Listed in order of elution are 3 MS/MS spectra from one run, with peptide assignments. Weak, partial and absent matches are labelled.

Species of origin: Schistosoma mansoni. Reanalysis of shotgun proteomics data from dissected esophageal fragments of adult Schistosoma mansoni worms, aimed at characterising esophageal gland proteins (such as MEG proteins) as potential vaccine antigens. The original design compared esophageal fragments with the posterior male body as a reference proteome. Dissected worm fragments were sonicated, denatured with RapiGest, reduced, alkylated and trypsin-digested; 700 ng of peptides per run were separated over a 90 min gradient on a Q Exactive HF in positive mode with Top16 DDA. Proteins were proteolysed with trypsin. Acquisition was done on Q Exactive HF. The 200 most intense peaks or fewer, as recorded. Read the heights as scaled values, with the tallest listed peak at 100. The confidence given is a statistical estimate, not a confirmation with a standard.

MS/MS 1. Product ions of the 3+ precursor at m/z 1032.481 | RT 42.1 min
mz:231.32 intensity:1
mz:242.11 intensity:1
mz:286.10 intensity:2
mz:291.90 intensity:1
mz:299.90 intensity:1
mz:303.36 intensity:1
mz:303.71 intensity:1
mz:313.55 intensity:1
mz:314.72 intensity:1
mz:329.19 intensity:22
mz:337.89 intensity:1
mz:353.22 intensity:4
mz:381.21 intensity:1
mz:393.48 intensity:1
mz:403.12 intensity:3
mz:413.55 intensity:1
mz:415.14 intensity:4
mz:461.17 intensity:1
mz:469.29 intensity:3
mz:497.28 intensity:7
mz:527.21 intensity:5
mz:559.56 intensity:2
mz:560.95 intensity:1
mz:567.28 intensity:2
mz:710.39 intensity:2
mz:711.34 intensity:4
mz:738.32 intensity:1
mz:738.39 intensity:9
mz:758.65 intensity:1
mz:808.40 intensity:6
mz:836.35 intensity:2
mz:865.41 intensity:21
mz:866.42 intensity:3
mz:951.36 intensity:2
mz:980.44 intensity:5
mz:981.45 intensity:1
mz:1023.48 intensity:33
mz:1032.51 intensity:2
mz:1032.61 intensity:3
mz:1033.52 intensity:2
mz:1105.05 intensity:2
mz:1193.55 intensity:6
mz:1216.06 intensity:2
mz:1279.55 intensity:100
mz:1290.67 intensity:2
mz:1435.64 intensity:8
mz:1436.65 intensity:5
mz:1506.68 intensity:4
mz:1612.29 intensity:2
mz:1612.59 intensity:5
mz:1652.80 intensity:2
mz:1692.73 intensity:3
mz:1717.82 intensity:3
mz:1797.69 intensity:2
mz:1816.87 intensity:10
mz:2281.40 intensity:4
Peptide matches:
1. GRP[+15.9949]GIP[+15.9949]GAP[+15.9949]GDP[+15.9949]GPIGEAGVP[+15.9949]GEDGPP[+15.9949]GPDGPR [35%]
What each peak is:
  329.19 y3
  711.34 y7
  808.40 y8
  865.41 y9
  980.44 y10
  1279.55 y13
  1435.64 y15
  1506.68 y16
  1692.73 y18
  497.28 b5
  738.39 b8
  1023.48 b11
  1193.55 b13
  1717.82 b19
  1816.87 b20
  469.29 a5
  710.39 a8
  242.11 int. P[+15.9949]GA
  286.10 int. P[+15.9949]GD
  381.21 int. P[+15.9949]GPI
  415.14 int. P[+15.9949]GED
  527.21 int. P[+15.9949]GAP[+15.9949]GD
  567.28 int. P[+15.9949]GPIGE
  866.42 y9 13C
  981.45 y10 13C
  1436.65 y15 13C

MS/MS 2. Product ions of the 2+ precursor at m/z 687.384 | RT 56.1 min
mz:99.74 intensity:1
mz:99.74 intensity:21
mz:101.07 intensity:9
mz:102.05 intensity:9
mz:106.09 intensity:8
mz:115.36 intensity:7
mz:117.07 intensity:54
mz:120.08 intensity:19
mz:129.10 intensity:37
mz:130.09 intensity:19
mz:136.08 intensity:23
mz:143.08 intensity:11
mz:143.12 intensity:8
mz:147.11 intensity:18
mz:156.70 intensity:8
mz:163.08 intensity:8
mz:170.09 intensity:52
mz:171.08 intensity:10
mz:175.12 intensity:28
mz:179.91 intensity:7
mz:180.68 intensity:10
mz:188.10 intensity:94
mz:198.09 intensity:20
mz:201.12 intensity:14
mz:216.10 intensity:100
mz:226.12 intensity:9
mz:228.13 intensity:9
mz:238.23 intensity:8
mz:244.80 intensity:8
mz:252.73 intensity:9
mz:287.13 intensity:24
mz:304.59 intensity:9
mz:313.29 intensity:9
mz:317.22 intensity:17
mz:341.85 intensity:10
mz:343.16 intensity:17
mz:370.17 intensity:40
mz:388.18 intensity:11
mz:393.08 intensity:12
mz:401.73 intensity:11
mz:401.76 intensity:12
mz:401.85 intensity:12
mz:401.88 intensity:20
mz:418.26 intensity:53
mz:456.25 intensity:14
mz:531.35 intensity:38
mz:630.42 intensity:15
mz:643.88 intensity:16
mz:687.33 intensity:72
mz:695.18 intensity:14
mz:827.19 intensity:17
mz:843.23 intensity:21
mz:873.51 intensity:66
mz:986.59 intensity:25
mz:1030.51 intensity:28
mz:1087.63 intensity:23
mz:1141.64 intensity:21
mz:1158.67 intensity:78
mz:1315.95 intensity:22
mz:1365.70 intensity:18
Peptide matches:
1. [+57.0215]-SAATLNEVITGIK [65%]
What each peak is:
  147.11 y1
  317.22 y3
  418.26 y4
  531.35 y5
  630.42 y6
  873.51 y8
  986.59 y9
  1087.63 y10
  1158.67 y11
  216.10 b2
  287.13 b3
  388.18 b4
  129.10 y1-18
  130.09 y1-17
  1141.64 y11-17
  198.09 b2-18
  370.17 b4-18
  117.07 a1
  188.10 a2
  143.08 int. AA
  228.13 int. LN
  343.16 int. NEV
  456.25 int. LNEV
  102.05 immonium E

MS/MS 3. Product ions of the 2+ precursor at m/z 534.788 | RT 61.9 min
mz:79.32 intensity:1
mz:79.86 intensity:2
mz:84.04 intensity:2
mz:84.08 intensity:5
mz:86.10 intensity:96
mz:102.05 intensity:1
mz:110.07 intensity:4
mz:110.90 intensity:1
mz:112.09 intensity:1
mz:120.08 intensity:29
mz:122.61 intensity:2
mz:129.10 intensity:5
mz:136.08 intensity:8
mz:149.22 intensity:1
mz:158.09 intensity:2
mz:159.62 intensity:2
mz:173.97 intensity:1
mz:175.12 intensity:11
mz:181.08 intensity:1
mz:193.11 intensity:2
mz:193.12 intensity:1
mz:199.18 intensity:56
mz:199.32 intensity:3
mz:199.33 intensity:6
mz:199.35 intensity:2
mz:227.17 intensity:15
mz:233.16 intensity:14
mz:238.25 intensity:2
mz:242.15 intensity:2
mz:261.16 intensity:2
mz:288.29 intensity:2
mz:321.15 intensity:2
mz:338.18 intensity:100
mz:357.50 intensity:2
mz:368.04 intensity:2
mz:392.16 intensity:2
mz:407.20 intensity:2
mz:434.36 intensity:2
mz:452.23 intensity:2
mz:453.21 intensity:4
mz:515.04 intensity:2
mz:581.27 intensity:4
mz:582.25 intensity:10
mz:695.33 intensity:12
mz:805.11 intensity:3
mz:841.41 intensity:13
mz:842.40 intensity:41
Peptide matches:
1. LIFLEN[+0.9840]YR [99%]
Intensity explained: 84%
Source protein: Alpha-1,4 glucan phosphorylase (A0A3Q0KNL7)
What each peak is:
  175.12 y1
  338.18 y2
  453.21 y3
  582.25 y4
  695.33 y5
  842.40 y6
  227.17 b2
  158.09 y1-17
  321.15 y2-17
  199.18 a2
  233.16 int. IF-28
  261.16 int. IF
  84.04 immonium E-18
  86.10 immonium L/I
  102.05 immonium E
  112.09 immonium R-17
  120.08 immonium F
  136.08 immonium Y